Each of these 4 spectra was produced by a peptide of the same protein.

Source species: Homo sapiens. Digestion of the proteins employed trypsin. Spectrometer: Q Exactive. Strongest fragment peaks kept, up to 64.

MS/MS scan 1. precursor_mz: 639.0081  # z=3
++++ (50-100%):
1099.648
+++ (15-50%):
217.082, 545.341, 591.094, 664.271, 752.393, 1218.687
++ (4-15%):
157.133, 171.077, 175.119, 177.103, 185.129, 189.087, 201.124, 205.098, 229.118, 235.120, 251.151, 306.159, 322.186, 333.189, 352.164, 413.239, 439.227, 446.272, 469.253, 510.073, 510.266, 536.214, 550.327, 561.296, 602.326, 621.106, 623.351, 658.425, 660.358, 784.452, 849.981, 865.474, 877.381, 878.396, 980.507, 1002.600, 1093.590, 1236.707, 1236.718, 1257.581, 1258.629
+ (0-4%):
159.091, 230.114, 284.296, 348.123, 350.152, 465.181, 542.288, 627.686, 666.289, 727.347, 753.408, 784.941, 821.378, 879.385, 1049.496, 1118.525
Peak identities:
m/z 175.119: y(1) +R
m/z 333.189: y(3) +TG
m/z 446.272: y(4) +L
m/z 545.341: y(5) +V
m/z 658.425: y(6) +I
m/z 1002.600: y(10)
m/z 1099.648: y(11) +P
m/z 550.327: y(11)²⁺
m/z 1236.707: y(12) +H
m/z 784.452: y(15)²⁺ +FAI
m/z 217.082: b(2) +TD
m/z 348.123: b(3) +M
m/z 1218.687: y(12)-H2O
m/z 189.087: a(2)
m/z 157.133: internal-AI-CO
m/z 185.129: internal-AI
m/z 235.120: internal-HP
m/z 251.151: internal-IH
m/z 322.186: internal-AIH
m/z 350.152: internal-MFA
m/z 465.181: internal-DMFA
m/z 469.253: internal-FAIH
Proposed sequence: TDMFAIHPTSGVIVLTGR
Reliability: firm, 99%
Also possible: none in contention
Another precursor seems to contribute: GFFIKPTVFGGVQDDMR, charge 3, m/z 638.66; its peaks: b(2) 205.098, y(2) 306.159, b(3) 352.164, y(4) 536.214, y(5) 664.271, y(8) 877.381

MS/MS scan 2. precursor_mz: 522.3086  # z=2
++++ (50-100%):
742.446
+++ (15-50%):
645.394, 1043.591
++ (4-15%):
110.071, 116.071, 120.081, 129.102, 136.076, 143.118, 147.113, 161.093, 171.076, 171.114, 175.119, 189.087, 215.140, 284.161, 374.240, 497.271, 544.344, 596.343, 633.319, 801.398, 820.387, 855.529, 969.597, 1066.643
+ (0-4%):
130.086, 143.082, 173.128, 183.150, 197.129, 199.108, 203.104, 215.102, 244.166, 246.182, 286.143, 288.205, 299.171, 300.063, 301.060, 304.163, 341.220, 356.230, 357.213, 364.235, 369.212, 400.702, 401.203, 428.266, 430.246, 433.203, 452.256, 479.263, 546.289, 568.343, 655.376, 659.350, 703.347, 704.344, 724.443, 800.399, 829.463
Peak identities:
m/z 147.113: y(1) +K
m/z 246.182: y(2) +V
m/z 374.240: y(3) +Q
m/z 544.344: y(5) +GI
m/z 645.394: y(6) +T
m/z 742.446: y(7) +P
m/z 855.529: y(8) +L
m/z 428.266: y(8)²⁺
m/z 189.087: b(2) +ST
m/z 129.102: y(1)-H2O
m/z 130.086: y(1)-NH3
m/z 356.230: y(3)-H2O
m/z 357.213: y(3)-NH3
m/z 171.076: b(2)-H2O
m/z 284.161: b(3)-H2O
m/z 161.093: a(2)
m/z 143.118: internal-GI-CO
m/z 171.114: internal-GI
m/z 197.129: internal-TL-H2O
m/z 199.108: internal-PT
m/z 215.140: internal-TL
m/z 299.171: internal-GIQ
m/z 341.220: internal-IQV
m/z 369.212: internal-LPTG
m/z 497.271: internal-PTGIQ
m/z 596.343: internal-PTGIQV
Proposed sequence: STLPTGIQVK
Reliability: firm, 99%
Also possible: none in contention

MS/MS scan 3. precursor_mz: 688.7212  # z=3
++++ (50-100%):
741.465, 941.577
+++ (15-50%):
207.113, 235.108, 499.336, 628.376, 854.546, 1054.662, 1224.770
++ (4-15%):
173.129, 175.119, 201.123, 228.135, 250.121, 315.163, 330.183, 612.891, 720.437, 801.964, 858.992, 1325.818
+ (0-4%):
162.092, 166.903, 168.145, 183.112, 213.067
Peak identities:
m/z 175.119: y(1) +R
m/z 499.336: y(4) +PVK
m/z 628.376: y(5) +E
m/z 741.465: y(6) +L
m/z 854.546: y(7) +I
m/z 941.577: y(8) +S
m/z 1054.662: y(9) +I
m/z 1224.770: y(11) +GL
m/z 612.891: y(11)²⁺
m/z 1325.818: y(12) +T
m/z 720.437: y(13)²⁺ +N
m/z 801.964: y(14)²⁺ +Y
m/z 858.992: y(15)²⁺ +N
m/z 235.108: b(2) +FS
m/z 330.183: b(3)-H2O
m/z 207.113: a(2)
m/z 173.129: internal-SL-CO
m/z 183.112: internal-SL-H2O
m/z 201.123: internal-SL
m/z 228.135: internal-LN
Proposed sequence: FSLNYNTGLISILEPVKR
Reliability: firm, 99%
Also possible: none in contention

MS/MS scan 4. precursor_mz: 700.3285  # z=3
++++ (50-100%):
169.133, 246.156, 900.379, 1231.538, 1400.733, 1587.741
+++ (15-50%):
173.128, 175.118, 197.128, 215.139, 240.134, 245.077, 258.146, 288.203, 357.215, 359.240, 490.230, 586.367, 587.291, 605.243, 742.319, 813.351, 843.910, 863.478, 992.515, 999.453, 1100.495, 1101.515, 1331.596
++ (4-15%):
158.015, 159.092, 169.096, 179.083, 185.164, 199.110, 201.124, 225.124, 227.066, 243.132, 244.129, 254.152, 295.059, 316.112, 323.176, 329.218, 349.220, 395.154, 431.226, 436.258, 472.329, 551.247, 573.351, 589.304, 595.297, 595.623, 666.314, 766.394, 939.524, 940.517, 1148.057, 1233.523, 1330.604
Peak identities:
m/z 175.118: y(1) +R
m/z 246.156: y(2) +A
m/z 490.230: y(4) +ED
m/z 742.319: y(6) +HD
m/z 813.351: y(7) +A
m/z 900.379: y(8) +S
m/z 999.453: y(9) +V
m/z 1100.495: y(10) +T
m/z 1231.538: y(11) +M
m/z 1330.604: y(12) +V
m/z 1587.741: y(15) +GSL
m/z 843.910: y(16)²⁺ +V
m/z 595.297: y(17)³⁺ +P
m/z 245.077: b(2) +ED
m/z 316.112: b(3) +A
m/z 227.066: b(2)-H2O
m/z 395.154: b(4)-H2O
m/z 551.247: b(6)-H2O
m/z 169.096: internal-AP
m/z 169.133: internal-PV-CO
m/z 173.128: internal-SL-CO
m/z 197.128: internal-PV
m/z 201.124: internal-SL
m/z 240.134: internal-GSL-H2O
m/z 244.129: internal-VGS
m/z 258.146: internal-GSL
m/z 357.215: internal-VGSL
Proposed sequence: EDAPVGSLVMTVSAHDEDAR
Reliability: firm, 99%
Also possible: none in contention

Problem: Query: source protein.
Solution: Protocadherin Fat 1 (FAT1, Q14517).